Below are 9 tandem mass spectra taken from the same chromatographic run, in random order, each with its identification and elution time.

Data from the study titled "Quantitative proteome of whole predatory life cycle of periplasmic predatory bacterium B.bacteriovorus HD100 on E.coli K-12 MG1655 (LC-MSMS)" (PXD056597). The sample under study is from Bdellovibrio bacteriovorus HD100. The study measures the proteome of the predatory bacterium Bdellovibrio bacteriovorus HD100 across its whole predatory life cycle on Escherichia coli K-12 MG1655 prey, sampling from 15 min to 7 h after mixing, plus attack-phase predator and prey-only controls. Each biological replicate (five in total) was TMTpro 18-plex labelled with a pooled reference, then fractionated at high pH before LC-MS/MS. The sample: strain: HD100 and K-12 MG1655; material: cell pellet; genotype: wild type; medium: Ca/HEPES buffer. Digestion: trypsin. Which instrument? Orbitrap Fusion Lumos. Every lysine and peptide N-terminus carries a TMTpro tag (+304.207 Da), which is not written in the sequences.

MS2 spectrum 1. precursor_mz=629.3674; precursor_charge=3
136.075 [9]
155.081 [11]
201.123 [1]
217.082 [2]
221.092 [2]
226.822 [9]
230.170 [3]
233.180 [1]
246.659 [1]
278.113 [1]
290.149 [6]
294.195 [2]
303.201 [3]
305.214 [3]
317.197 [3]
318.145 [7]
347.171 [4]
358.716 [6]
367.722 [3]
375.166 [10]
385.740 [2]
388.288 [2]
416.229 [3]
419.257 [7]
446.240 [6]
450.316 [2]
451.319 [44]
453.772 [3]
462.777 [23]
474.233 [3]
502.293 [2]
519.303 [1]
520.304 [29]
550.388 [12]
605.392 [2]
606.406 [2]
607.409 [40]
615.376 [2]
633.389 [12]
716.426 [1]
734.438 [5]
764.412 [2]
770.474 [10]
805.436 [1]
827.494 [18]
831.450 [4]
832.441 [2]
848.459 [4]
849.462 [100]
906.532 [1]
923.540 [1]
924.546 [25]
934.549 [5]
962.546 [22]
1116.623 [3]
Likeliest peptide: NTLTDIPGYGVK
Confidence: 99%
Alternative assignments: none found
Fragment ions:
136.075 [9] [immonium Y]
155.081 [11] [internal PG]
201.123 [1] [unknown]
217.082 [2] [internal TD]
221.092 [2] [internal GY]
226.822 [9] [unknown]
230.170 [3] [unknown]
233.180 [1] [unknown]
246.659 [1] [unknown]
278.113 [1] [internal GYG]
290.149 [6] [unknown]
294.195 [2] [unknown]
303.201 [3] [unknown]
305.214 [3] [intact tag]
317.197 [3] [unknown]
318.145 [7] [internal PGY]
347.171 [4] [unknown]
358.716 [6] [unknown]
367.722 [3] [unknown]
375.166 [10] [internal PGYG]
385.740 [2] [y4^2]
388.288 [2] [unknown]
416.229 [3] [unknown]
419.257 [7] [b1]
446.240 [6] [unknown]
450.316 [2] [unknown]
451.319 [44] [y1]
453.772 [3] [unknown]
462.777 [23] [y6^2]
474.233 [3] [internal PGYGV]
502.293 [2] [b2-H2O]
519.303 [1] [unknown]
520.304 [29] [b2]
550.388 [12] [y2]
605.392 [2] [a3]
606.406 [2] [unknown]
607.409 [40] [y3]
615.376 [2] [b3-H2O]
633.389 [12] [b3]
716.426 [1] [b4-H2O]
734.438 [5] [b4]
764.412 [2] [unknown]
770.474 [10] [y4]
805.436 [1] [unknown]
827.494 [18] [y5]
831.450 [4] [b5-H2O]
832.441 [2] [b5-NH3]
848.459 [4] [unknown]
849.462 [100] [b5]
906.532 [1] [unknown]
923.540 [1] [unknown]
924.546 [25] [y6]
934.549 [5] [a6]
962.546 [22] [b6]
1116.623 [3] [b8]
RT (min): 68.7

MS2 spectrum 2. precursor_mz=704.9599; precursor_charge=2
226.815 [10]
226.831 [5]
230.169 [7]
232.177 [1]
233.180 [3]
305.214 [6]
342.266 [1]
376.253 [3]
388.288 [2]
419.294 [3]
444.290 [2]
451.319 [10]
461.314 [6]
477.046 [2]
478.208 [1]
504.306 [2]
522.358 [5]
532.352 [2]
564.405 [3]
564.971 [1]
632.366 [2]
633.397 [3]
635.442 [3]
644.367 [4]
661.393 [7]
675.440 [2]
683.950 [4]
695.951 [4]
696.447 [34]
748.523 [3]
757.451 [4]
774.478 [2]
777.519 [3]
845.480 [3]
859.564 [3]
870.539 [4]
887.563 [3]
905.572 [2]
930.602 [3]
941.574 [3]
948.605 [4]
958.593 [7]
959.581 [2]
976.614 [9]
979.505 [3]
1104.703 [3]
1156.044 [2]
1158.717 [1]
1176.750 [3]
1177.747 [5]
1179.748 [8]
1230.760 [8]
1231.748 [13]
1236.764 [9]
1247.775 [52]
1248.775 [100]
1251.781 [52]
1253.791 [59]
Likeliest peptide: RAEIIAK
Confidence: 99%
Alternative assignments: none found
Fragment ions:
226.815 [10] [unknown]
226.831 [5] [unknown]
230.169 [7] [unknown]
232.177 [1] [unknown]
233.180 [3] [unknown]
305.214 [6] [intact tag]
342.266 [1] [unknown]
376.253 [3] [unknown]
388.288 [2] [unknown]
419.294 [3] [unknown]
444.290 [2] [b5^2]
451.319 [10] [y1]
461.314 [6] [b1]
477.046 [2] [unknown]
478.208 [1] [unknown]
504.306 [2] [unknown]
522.358 [5] [y2]
532.352 [2] [b2]
564.405 [3] [unknown]
564.971 [1] [unknown]
632.366 [2] [unknown]
633.397 [3] [a3]
635.442 [3] [y3]
644.367 [4] [b3-NH3]
661.393 [7] [b3]
675.440 [2] [unknown]
683.950 [4] [unknown]
695.951 [4] [precursor-H2O^2]
696.447 [34] [precursor-NH3^2]
748.523 [3] [y4]
757.451 [4] [b4-NH3]
774.478 [2] [b4]
777.519 [3] [unknown]
845.480 [3] [unknown]
859.564 [3] [y5-H2O]
870.539 [4] [b5-NH3]
887.563 [3] [b5]
905.572 [2] [unknown]
930.602 [3] [y6-H2O]
941.574 [3] [b6-NH3]
948.605 [4] [y6]
958.593 [7] [b6]
959.581 [2] [unknown]
976.614 [9] [unknown]
979.505 [3] [unknown]
1104.703 [3] [unknown]
1156.044 [2] [unknown]
1158.717 [1] [unknown]
1176.750 [3] [unknown]
1177.747 [5] [unknown]
1179.748 [8] [unknown]
1230.760 [8] [unknown]
1231.748 [13] [unknown]
1236.764 [9] [unknown]
1247.775 [52] [unknown]
1248.775 [100] [unknown]
1251.781 [52] [unknown]
1253.791 [59] [unknown]
Another precursor seems to contribute: AQQGGVLK (2+, m/z 704.94): b2 504.306, y2 564.405, b3 632.366, y5 777.519, b6 845.480, y6 905.572
RT (min): 46.9

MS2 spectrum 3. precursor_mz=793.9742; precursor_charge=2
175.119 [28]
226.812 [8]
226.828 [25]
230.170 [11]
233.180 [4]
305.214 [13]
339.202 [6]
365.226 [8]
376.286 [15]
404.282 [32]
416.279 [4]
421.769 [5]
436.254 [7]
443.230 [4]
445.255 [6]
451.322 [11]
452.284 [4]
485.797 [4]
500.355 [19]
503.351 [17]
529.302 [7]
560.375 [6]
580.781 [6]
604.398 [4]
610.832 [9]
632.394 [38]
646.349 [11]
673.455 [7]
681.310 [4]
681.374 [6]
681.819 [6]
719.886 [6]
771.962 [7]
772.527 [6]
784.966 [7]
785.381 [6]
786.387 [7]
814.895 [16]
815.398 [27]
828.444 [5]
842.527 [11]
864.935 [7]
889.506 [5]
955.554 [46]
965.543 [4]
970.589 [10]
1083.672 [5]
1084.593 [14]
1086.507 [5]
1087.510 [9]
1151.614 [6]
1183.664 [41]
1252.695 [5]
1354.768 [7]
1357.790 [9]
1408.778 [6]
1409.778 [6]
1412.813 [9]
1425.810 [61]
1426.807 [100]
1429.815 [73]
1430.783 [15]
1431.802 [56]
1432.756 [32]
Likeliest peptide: VVEPIQLLTDR
Confidence: 99%
Alternative assignments: none found
Fragment ions:
175.119 [28] [y1]
226.812 [8] [unknown]
226.828 [25] [unknown]
230.170 [11] [unknown]
233.180 [4] [unknown]
305.214 [13] [intact tag]
339.202 [6] [internal PIQ]
365.226 [8] [unknown]
376.286 [15] [a1]
404.282 [32] [b1]
416.279 [4] [unknown]
421.769 [5] [unknown]
436.254 [7] [unknown]
443.230 [4] [unknown]
445.255 [6] [unknown]
451.322 [11] [unknown]
452.284 [4] [internal PIQL]
485.797 [4] [unknown]
500.355 [19] [unknown]
503.351 [17] [b2]
529.302 [7] [unknown]
560.375 [6] [unknown]
580.781 [6] [unknown]
604.398 [4] [a3]
610.832 [9] [unknown]
632.394 [38] [b3]
646.349 [11] [unknown]
673.455 [7] [unknown]
681.310 [4] [unknown]
681.374 [6] [unknown]
681.819 [6] [unknown]
719.886 [6] [unknown]
771.962 [7] [unknown]
772.527 [6] [unknown]
784.966 [7] [precursor-H2O^2]
785.381 [6] [unknown]
786.387 [7] [unknown]
814.895 [16] [unknown]
815.398 [27] [unknown]
828.444 [5] [unknown]
842.527 [11] [b5]
864.935 [7] [unknown]
889.506 [5] [unknown]
955.554 [46] [y8]
965.543 [4] [unknown]
970.589 [10] [b6]
1083.672 [5] [b7]
1084.593 [14] [y9]
1086.507 [5] [unknown]
1087.510 [9] [unknown]
1151.614 [6] [unknown]
1183.664 [41] [y10]
1252.695 [5] [unknown]
1354.768 [7] [unknown]
1357.790 [9] [unknown]
1408.778 [6] [unknown]
1409.778 [6] [unknown]
1412.813 [9] [unknown]
1425.810 [61] [unknown]
1426.807 [100] [unknown]
1429.815 [73] [unknown]
1430.783 [15] [unknown]
1431.802 [56] [unknown]
1432.756 [32] [unknown]
RT (min): 84.0

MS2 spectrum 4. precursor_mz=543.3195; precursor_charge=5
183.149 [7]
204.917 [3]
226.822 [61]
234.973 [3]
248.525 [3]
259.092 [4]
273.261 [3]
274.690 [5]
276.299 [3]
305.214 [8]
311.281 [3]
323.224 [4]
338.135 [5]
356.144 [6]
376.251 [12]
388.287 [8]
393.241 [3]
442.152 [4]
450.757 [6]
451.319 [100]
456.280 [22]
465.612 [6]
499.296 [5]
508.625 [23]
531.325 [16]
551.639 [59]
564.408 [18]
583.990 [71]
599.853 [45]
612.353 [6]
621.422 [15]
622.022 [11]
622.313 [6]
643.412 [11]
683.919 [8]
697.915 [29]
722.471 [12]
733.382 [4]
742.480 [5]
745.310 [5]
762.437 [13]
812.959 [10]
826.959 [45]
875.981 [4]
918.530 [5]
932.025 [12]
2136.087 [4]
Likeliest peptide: APGIVYRHPVEEPLQTGIK
Confidence: 99%
Alternative assignments: none found
Fragment ions:
183.149 [7] [unknown]
204.917 [3] [unknown]
226.822 [61] [unknown]
234.973 [3] [unknown]
248.525 [3] [unknown]
259.092 [4] [internal EE]
273.261 [3] [unknown]
274.690 [5] [unknown]
276.299 [3] [unknown]
305.214 [8] [intact tag]
311.281 [3] [unknown]
323.224 [4] [unknown]
338.135 [5] [internal EEP-H2O]
356.144 [6] [internal EEP]
376.251 [12] [b1]
388.287 [8] [unknown]
393.241 [3] [unknown]
442.152 [4] [unknown]
450.757 [6] [unknown]
451.319 [100] [y1]
456.280 [22] [unknown]
465.612 [6] [b10^3]
499.296 [5] [unknown]
508.625 [23] [b11^3]
531.325 [16] [b7^2]
551.639 [59] [b12^3]
564.408 [18] [y2]
583.990 [71] [b13^3]
599.853 [45] [b8^2]
612.353 [6] [unknown]
621.422 [15] [y3]
622.022 [11] [unknown]
622.313 [6] [unknown]
643.412 [11] [b4]
683.919 [8] [unknown]
697.915 [29] [b10^2]
722.471 [12] [y4]
733.382 [4] [unknown]
742.480 [5] [b5]
745.310 [5] [unknown]
762.437 [13] [b11^2]
812.959 [10] [unknown]
826.959 [45] [b12^2]
875.981 [4] [unknown]
918.530 [5] [unknown]
932.025 [12] [b14^2]
2136.087 [4] [unknown]
RT (min): 61.3

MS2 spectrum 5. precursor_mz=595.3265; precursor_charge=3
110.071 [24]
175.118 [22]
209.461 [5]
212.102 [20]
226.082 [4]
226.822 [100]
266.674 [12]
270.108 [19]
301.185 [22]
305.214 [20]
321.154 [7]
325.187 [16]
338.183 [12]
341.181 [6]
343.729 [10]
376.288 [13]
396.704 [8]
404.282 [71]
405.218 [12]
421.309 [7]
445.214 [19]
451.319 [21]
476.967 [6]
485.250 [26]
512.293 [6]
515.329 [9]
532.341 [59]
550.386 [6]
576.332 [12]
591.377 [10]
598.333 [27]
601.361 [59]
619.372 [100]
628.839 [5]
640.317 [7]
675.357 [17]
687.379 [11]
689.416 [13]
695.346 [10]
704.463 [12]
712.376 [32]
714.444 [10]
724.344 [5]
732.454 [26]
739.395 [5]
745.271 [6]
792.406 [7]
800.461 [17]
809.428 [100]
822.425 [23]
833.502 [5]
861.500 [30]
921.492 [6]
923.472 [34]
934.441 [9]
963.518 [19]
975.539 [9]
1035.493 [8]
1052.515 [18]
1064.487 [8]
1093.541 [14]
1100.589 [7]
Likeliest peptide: VQSLENPNLFYR
Confidence: 99%
Alternative assignments: none found
Fragment ions:
110.071 [24] [unknown]
175.118 [22] [y1]
209.461 [5] [unknown]
212.102 [20] [internal NP]
226.082 [4] [unknown]
226.822 [100] [unknown]
266.674 [12] [unknown]
270.108 [19] [unknown]
301.185 [22] [unknown]
305.214 [20] [intact tag]
321.154 [7] [y2-NH3]
325.187 [16] [internal PNL]
338.183 [12] [y2]
341.181 [6] [unknown]
343.729 [10] [unknown]
376.288 [13] [a1]
396.704 [8] [y6-NH3^2]
404.282 [71] [b1]
405.218 [12] [y6^2]
421.309 [7] [unknown]
445.214 [19] [unknown]
451.319 [21] [unknown]
476.967 [6] [unknown]
485.250 [26] [y3]
512.293 [6] [unknown]
515.329 [9] [unknown]
532.341 [59] [b2]
550.386 [6] [unknown]
576.332 [12] [unknown]
591.377 [10] [a3]
598.333 [27] [y4]
601.361 [59] [b3-H2O]
619.372 [100] [b3]
628.839 [5] [unknown]
640.317 [7] [unknown]
675.357 [17] [unknown]
687.379 [11] [unknown]
689.416 [13] [unknown]
695.346 [10] [y5-NH3]
704.463 [12] [a4]
712.376 [32] [y5]
714.444 [10] [b4-H2O]
724.344 [5] [unknown]
732.454 [26] [b4]
739.395 [5] [unknown]
745.271 [6] [unknown]
792.406 [7] [y6-NH3]
800.461 [17] [unknown]
809.428 [100] [y6]
822.425 [23] [unknown]
833.502 [5] [a5]
861.500 [30] [b5]
921.492 [6] [unknown]
923.472 [34] [y7]
934.441 [9] [unknown]
963.518 [19] [unknown]
975.539 [9] [b6]
1035.493 [8] [y8-NH3]
1052.515 [18] [y8]
1064.487 [8] [unknown]
1093.541 [14] [unknown]
1100.589 [7] [unknown]
RT (min): 73.8

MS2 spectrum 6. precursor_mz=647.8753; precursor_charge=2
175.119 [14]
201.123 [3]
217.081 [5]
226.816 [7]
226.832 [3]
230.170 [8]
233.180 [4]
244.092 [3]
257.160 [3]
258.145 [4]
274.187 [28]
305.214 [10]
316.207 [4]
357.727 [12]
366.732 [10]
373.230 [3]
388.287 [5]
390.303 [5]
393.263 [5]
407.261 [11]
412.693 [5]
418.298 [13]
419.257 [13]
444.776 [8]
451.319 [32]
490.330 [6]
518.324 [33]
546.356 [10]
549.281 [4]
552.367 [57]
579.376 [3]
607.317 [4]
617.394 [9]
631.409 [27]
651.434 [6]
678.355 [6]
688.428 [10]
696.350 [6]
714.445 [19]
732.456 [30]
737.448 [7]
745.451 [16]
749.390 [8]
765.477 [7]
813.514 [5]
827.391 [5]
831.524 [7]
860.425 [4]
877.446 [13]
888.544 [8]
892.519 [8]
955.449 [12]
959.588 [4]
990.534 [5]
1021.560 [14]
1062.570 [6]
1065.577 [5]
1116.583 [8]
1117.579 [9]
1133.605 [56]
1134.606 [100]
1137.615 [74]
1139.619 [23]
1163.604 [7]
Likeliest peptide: LQAAGFEVR
Confidence: 99%
Alternative assignments: none found
Fragment ions:
175.119 [14] [y1]
201.123 [3] [unknown]
217.081 [5] [unknown]
226.816 [7] [unknown]
226.832 [3] [unknown]
230.170 [8] [unknown]
233.180 [4] [unknown]
244.092 [3] [unknown]
257.160 [3] [y2-NH3]
258.145 [4] [unknown]
274.187 [28] [y2]
305.214 [10] [intact tag]
316.207 [4] [unknown]
357.727 [12] [unknown]
366.732 [10] [unknown]
373.230 [3] [unknown]
388.287 [5] [unknown]
390.303 [5] [a1]
393.263 [5] [unknown]
407.261 [11] [unknown]
412.693 [5] [unknown]
418.298 [13] [b1]
419.257 [13] [unknown]
444.776 [8] [unknown]
451.319 [32] [unknown]
490.330 [6] [unknown]
518.324 [33] [unknown]
546.356 [10] [b2]
549.281 [4] [unknown]
552.367 [57] [unknown]
579.376 [3] [unknown]
607.317 [4] [y5]
617.394 [9] [b3]
631.409 [27] [unknown]
651.434 [6] [unknown]
678.355 [6] [y6]
688.428 [10] [b4]
696.350 [6] [unknown]
714.445 [19] [unknown]
732.456 [30] [unknown]
737.448 [7] [unknown]
745.451 [16] [b5]
749.390 [8] [y7]
765.477 [7] [unknown]
813.514 [5] [unknown]
827.391 [5] [unknown]
831.524 [7] [unknown]
860.425 [4] [y8-NH3]
877.446 [13] [y8]
888.544 [8] [unknown]
892.519 [8] [b6]
955.449 [12] [unknown]
959.588 [4] [unknown]
990.534 [5] [unknown]
1021.560 [14] [b7]
1062.570 [6] [unknown]
1065.577 [5] [unknown]
1116.583 [8] [unknown]
1117.579 [9] [unknown]
1133.605 [56] [unknown]
1134.606 [100] [unknown]
1137.615 [74] [unknown]
1139.619 [23] [unknown]
1163.604 [7] [unknown]
Another precursor seems to contribute: NVLTVGASENVTK (3+, m/z 647.38): y1 451.319, b2 518.324, y2 552.367, b3 631.409, y3 651.434, b4 732.456, y4 765.477, b5 831.524, b6 888.544, b7 959.588
RT (min): 61.9

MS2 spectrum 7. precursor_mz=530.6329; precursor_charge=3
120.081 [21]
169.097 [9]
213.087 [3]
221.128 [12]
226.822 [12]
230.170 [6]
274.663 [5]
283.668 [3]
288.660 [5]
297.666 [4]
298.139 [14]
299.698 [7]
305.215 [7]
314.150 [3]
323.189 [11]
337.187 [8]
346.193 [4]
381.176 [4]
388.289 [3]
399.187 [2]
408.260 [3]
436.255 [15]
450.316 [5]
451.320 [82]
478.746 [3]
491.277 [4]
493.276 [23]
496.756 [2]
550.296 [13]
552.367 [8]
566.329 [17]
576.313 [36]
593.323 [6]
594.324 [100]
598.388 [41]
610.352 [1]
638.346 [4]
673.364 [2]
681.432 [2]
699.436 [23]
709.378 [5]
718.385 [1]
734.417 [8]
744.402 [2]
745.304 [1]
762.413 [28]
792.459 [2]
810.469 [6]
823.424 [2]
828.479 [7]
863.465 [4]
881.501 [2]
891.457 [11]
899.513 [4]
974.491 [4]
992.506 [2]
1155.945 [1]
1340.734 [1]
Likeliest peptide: MGTPAETFK
Confidence: 99%
Alternative assignments: none found
Fragment ions:
120.081 [21] [immonium F]
169.097 [9] [internal PA]
213.087 [3] [unknown]
221.128 [12] [unknown]
226.822 [12] [unknown]
230.170 [6] [unknown]
274.663 [5] [unknown]
283.668 [3] [unknown]
288.660 [5] [unknown]
297.666 [4] [unknown]
298.139 [14] [internal PAE]
299.698 [7] [y2^2]
305.215 [7] [intact tag]
314.150 [3] [unknown]
323.189 [11] [unknown]
337.187 [8] [unknown]
346.193 [4] [unknown]
381.176 [4] [unknown]
388.289 [3] [unknown]
399.187 [2] [internal TPAE]
408.260 [3] [a1]
436.255 [15] [b1]
450.316 [5] [unknown]
451.320 [82] [y1]
478.746 [3] [unknown]
491.277 [4] [unknown]
493.276 [23] [b2]
496.756 [2] [unknown]
550.296 [13] [unknown]
552.367 [8] [unknown]
566.329 [17] [a3]
576.313 [36] [b3-H2O]
593.323 [6] [unknown]
594.324 [100] [b3]
598.388 [41] [y2]
610.352 [1] [unknown]
638.346 [4] [unknown]
673.364 [2] [b4-H2O]
681.432 [2] [y3-H2O]
699.436 [23] [y3]
709.378 [5] [unknown]
718.385 [1] [unknown]
734.417 [8] [a5]
744.402 [2] [b5-H2O]
745.304 [1] [unknown]
762.413 [28] [b5]
792.459 [2] [unknown]
810.469 [6] [y4-H2O]
823.424 [2] [unknown]
828.479 [7] [y4]
863.465 [4] [a6]
881.501 [2] [y5-H2O]
891.457 [11] [b6]
899.513 [4] [y5]
974.491 [4] [b7-H2O]
992.506 [2] [b7]
1155.945 [1] [unknown]
1340.734 [1] [unknown]
RT (min): 60.2

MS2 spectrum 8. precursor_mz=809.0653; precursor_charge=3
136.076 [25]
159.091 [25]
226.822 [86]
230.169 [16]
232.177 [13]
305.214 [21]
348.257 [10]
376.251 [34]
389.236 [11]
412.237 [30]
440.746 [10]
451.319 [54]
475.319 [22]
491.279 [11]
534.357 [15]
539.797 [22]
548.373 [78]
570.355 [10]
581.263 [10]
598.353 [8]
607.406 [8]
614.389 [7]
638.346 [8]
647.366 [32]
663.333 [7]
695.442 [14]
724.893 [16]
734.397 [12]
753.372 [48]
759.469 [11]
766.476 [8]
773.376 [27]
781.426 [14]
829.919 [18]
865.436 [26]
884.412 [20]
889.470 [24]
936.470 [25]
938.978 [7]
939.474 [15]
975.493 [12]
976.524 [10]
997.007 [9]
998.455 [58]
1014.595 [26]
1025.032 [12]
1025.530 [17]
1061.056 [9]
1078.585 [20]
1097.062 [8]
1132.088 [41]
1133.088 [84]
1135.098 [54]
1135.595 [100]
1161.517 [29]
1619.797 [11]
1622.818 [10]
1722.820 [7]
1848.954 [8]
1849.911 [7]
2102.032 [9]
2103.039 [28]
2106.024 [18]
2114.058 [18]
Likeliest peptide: ADFDMNYWPTGPQM[Oxidation]K
Confidence: 99%
Alternative assignments: none found
Fragment ions:
136.076 [25] [immonium Y]
159.091 [25] [immonium W]
226.822 [86] [unknown]
230.169 [16] [unknown]
232.177 [13] [unknown]
305.214 [21] [intact tag]
348.257 [10] [a1]
376.251 [34] [b1]
389.236 [11] [unknown]
412.237 [30] [y4^2]
440.746 [10] [y5^2]
451.319 [54] [y1]
475.319 [22] [unknown]
491.279 [11] [b2]
534.357 [15] [y2-CH4SO]
539.797 [22] [y7^2]
548.373 [78] [unknown]
570.355 [10] [unknown]
581.263 [10] [unknown]
598.353 [8] [y2]
607.406 [8] [unknown]
614.389 [7] [unknown]
638.346 [8] [b3]
647.366 [32] [unknown]
663.333 [7] [unknown]
695.442 [14] [unknown]
724.893 [16] [unknown]
734.397 [12] [unknown]
753.372 [48] [b4]
759.469 [11] [y4-CH4SO]
766.476 [8] [unknown]
773.376 [27] [unknown]
781.426 [14] [unknown]
829.919 [18] [unknown]
865.436 [26] [unknown]
884.412 [20] [b5]
889.470 [24] [unknown]
936.470 [25] [unknown]
938.978 [7] [unknown]
939.474 [15] [unknown]
975.493 [12] [unknown]
976.524 [10] [unknown]
997.007 [9] [unknown]
998.455 [58] [b6]
1014.595 [26] [y7-CH4SO]
1025.032 [12] [unknown]
1025.530 [17] [unknown]
1061.056 [9] [unknown]
1078.585 [20] [y7]
1097.062 [8] [unknown]
1132.088 [41] [unknown]
1133.088 [84] [unknown]
1135.098 [54] [unknown]
1135.595 [100] [unknown]
1161.517 [29] [b7]
1619.797 [11] [unknown]
1622.818 [10] [unknown]
1722.820 [7] [unknown]
1848.954 [8] [unknown]
1849.911 [7] [unknown]
2102.032 [9] [unknown]
2103.039 [28] [unknown]
2106.024 [18] [unknown]
2114.058 [18] [unknown]
RT (min): 78.4

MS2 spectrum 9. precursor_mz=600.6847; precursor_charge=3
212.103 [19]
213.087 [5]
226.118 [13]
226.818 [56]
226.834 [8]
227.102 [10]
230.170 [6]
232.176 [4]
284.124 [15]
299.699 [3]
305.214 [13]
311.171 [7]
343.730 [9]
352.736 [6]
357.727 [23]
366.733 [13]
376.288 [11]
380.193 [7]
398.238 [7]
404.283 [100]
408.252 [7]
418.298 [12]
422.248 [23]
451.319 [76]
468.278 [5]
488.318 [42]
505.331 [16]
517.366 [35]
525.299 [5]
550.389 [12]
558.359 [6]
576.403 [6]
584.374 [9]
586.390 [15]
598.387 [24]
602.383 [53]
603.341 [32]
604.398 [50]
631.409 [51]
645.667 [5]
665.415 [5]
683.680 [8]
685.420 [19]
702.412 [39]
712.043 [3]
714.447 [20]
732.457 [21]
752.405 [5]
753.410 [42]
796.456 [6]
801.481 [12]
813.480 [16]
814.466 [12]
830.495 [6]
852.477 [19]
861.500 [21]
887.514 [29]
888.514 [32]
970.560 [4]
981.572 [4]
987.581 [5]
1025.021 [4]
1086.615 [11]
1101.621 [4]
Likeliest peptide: ISVPEGVESFK
Confidence: 99%
Alternative assignments: none found
Fragment ions:
212.103 [19] [unknown]
213.087 [5] [unknown]
226.118 [13] [unknown]
226.818 [56] [unknown]
226.834 [8] [unknown]
227.102 [10] [unknown]
230.170 [6] [unknown]
232.176 [4] [unknown]
284.124 [15] [internal PEG]
299.699 [3] [y2^2]
305.214 [13] [intact tag]
311.171 [7] [unknown]
343.730 [9] [unknown]
352.736 [6] [unknown]
357.727 [23] [unknown]
366.733 [13] [unknown]
376.288 [11] [unknown]
380.193 [7] [unknown]
398.238 [7] [unknown]
404.283 [100] [unknown]
408.252 [7] [unknown]
418.298 [12] [b1]
422.248 [23] [unknown]
451.319 [76] [y1]
468.278 [5] [unknown]
488.318 [42] [unknown]
505.331 [16] [b2]
517.366 [35] [unknown]
525.299 [5] [unknown]
550.389 [12] [unknown]
558.359 [6] [unknown]
576.403 [6] [a3]
584.374 [9] [unknown]
586.390 [15] [b3-H2O]
598.387 [24] [y2]
602.383 [53] [unknown]
603.341 [32] [unknown]
604.398 [50] [b3]
631.409 [51] [unknown]
645.667 [5] [unknown]
665.415 [5] [unknown]
683.680 [8] [unknown]
685.420 [19] [y3]
702.412 [39] [unknown]
712.043 [3] [unknown]
714.447 [20] [unknown]
732.457 [21] [unknown]
752.405 [5] [unknown]
753.410 [42] [unknown]
796.456 [6] [y4-H2O]
801.481 [12] [unknown]
813.480 [16] [unknown]
814.466 [12] [y4]
830.495 [6] [b5]
852.477 [19] [unknown]
861.500 [21] [unknown]
887.514 [29] [b6]
888.514 [32] [b6+i]
970.560 [4] [y6]
981.572 [4] [unknown]
987.581 [5] [unknown]
1025.021 [4] [unknown]
1086.615 [11] [unknown]
1101.621 [4] [unknown]
RT (min): 75.0